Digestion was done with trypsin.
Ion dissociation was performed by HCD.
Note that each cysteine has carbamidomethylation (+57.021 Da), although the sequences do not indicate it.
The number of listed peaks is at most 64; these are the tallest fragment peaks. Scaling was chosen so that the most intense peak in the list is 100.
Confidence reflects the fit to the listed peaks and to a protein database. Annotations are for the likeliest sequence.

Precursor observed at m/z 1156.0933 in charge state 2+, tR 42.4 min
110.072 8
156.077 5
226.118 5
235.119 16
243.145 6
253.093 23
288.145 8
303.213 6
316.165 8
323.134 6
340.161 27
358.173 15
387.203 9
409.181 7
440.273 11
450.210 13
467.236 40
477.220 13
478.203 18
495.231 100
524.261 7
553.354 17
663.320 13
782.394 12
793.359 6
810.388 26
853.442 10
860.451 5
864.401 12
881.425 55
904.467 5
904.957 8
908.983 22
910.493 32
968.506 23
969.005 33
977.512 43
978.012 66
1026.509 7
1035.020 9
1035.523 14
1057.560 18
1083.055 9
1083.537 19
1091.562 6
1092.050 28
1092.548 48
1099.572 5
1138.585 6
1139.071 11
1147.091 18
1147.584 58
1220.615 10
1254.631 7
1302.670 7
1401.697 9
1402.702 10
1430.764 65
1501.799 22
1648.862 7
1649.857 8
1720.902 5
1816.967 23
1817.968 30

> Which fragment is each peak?
303.213  y2
440.273  y3
553.354  y4
910.493  y7
1057.560  y8
1220.615  y9
1430.764  y11
1501.799  y12
1648.862  y13
860.451  y14^2
1816.967  y15
908.983  y15^2
977.512  y16^2
1035.020  y17^2
243.145  b2
358.173  b3
495.231  b4
663.320  b6
810.388  b7
881.425  b8
1091.562  b10
1254.631  b11
1401.697  b12
968.506  y16-18^2
969.005  y16-17^2
1026.509  y17-17^2
226.118  b2-17
340.161  b3-18
477.220  b4-18
478.203  b4-17
793.359  b7-17
864.401  b8-17
467.236  a4
782.394  a7
1147.091  precursor-18^2
1147.584  precursor-17^2
235.119  internal HP
253.093  internal DH
316.165  internal PAF
387.203  internal PAFA
110.072  immonium H
978.012  y16^2 isotope
1035.523  y17^2 isotope
1402.702  b12 isotope
1649.857  y13 isotope
1817.968  y15 isotope

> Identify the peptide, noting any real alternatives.
NKDHPAFAPLYFPMELHRK
Estimated confidence: almost certain
Other contenders: nothing close

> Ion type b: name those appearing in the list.
b2, b3, b4, b6, b7, b8, b10, b11 and b12.

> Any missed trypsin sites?
No cut occurred after K2 and R18, so the count is 2.